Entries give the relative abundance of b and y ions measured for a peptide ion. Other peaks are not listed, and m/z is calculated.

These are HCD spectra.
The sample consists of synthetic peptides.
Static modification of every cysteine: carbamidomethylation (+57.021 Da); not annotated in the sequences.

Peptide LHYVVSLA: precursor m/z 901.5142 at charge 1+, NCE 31
<peaks>
812.466 [30] <b7>;
699.382 [90] <b6>;
612.350 [240] <b5>;
513.282 [470] <b4>;
414.214 [1000] <b3>;
251.150 [650] <b2>
</peaks>

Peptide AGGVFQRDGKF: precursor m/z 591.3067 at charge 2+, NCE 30
<peaks>
1110.569 [30] <y10>;
1053.548 [60] <y9>;
1016.527 [60] <b10>;
996.526 [40] <y8>;
897.458 [1000] <y7>;
888.432 [240] <b9>;
831.411 [450] <b8>;
750.389 [340] <y6>;
716.384 [70] <b7>;
622.331 [190] <y5>;
560.283 [20] <b6>;
555.788 [420] <y10++>;
527.277 [330] <y9++>;
508.767 [270] <b10++>;
498.767 [140] <y8++>;
466.230 [40] <y4>;
449.233 [250] <y7++>;
432.224 [90] <b5>;
375.698 [20] <y6++>;
351.203 [260] <y3>;
294.181 [80] <y2>;
285.156 [390] <b4>;
186.087 [350] <b3>;
166.086 [90] <y1>;
129.066 [90] <b2>
</peaks>

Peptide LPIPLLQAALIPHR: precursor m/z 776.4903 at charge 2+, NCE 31
<peaks>
1341.837 [130] <y12>;
1228.752 [1000] <y11>;
1143.750 [30] <b11>;
1131.700 [80] <y10>;
1030.666 [50] <b10>;
1018.616 [210] <y9>;
917.582 [30] <b9>;
905.532 [370] <y8>;
777.473 [280] <y7>;
706.436 [200] <y6>;
671.422 [90] <y12++>;
635.399 [90] <y5>;
614.880 [610] <y11++>;
534.365 [100] <b5>;
522.315 [100] <y4>;
509.811 [30] <y9++>;
421.281 [60] <b4>;
409.231 [480] <y3>;
324.228 [250] <b3>;
211.144 [720] <b2>;
175.119 [140] <y1>
</peaks>

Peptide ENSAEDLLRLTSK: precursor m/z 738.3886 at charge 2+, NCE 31
<peaks>
1329.664 [230] <b12>;
1242.632 [330] <b11>;
1232.684 [650] <y11>;
1145.652 [590] <y10>;
1141.585 [190] <b10>;
1074.615 [890] <y9>;
1028.501 [270] <b9>;
945.573 [1000] <y8>;
830.546 [680] <y7>;
759.316 [60] <b7>;
717.462 [570] <y6>;
673.867 [810] <y12++>;
646.231 [130] <b6>;
621.820 [60] <b11++>;
616.846 [710] <y11++>;
604.378 [580] <y5>;
573.330 [200] <y10++>;
537.811 [70] <y9++>;
473.290 [120] <y8++>;
448.277 [240] <y4>;
402.162 [70] <b4>;
335.193 [340] <y3>;
331.125 [290] <b3>;
244.093 [490] <b2>;
234.145 [800] <y2>;
147.113 [560] <y1>
</peaks>

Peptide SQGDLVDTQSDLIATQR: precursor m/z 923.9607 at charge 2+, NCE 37
<peaks>
1631.823 [90] <y15>;
1574.802 [30] <y14>;
1459.775 [120] <y13>;
1346.691 [420] <y12>;
1247.623 [960] <y11>;
1132.596 [650] <y10>;
1031.548 [260] <y9>;
903.489 [460] <y8>;
816.457 [190] <y7>;
715.326 [20] <b7>;
701.430 [940] <y6>;
600.299 [40] <b6>;
588.346 [300] <y5>;
501.230 [200] <b5>;
475.262 [850] <y4>;
404.225 [360] <y3>;
388.146 [580] <b4>;
303.178 [190] <y2>;
273.119 [210] <b3>;
216.098 [1000] <b2>;
175.119 [480] <y1>
</peaks>

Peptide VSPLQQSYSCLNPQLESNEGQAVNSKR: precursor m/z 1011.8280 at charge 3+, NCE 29
<peaks>
1770.873 [60] <y16>;
1656.830 [360] <y15>;
1559.777 [50] <y14>;
1431.719 [220] <y13>;
1424.188 [40] <y25++>;
1377.647 [40] <b12>;
1375.662 [90] <y24++>;
1319.120 [150] <y23++>;
1318.635 [390] <y12>;
1255.090 [260] <y22++>;
1191.061 [480] <y21++>;
1189.592 [520] <y11>;
1147.545 [260] <y20++>;
1102.560 [140] <y10>;
1066.013 [330] <y19++>;
1022.497 [140] <y18++>;
988.517 [160] <y9>;
942.482 [120] <y17++>;
903.457 [20] <b8>;
885.940 [200] <y16++>;
859.474 [430] <y8>;
828.919 [1000] <y15++>;
802.453 [70] <y7>;
780.392 [40] <y14++>;
740.394 [20] <b7>;
716.363 [110] <y13++>;
674.394 [220] <y6>;
659.821 [90] <y12++>;
653.362 [90] <b6>;
603.357 [150] <y5>;
595.300 [120] <y11++>;
551.784 [30] <y10++>;
525.303 [100] <b5>;
504.289 [300] <y4>;
430.241 [80] <y8++>;
397.245 [90] <b4>;
390.246 [100] <y3>;
303.214 [60] <y2>;
284.160 [40] <b3>;
187.108 [100] <b2>;
175.119 [240] <y1>
</peaks>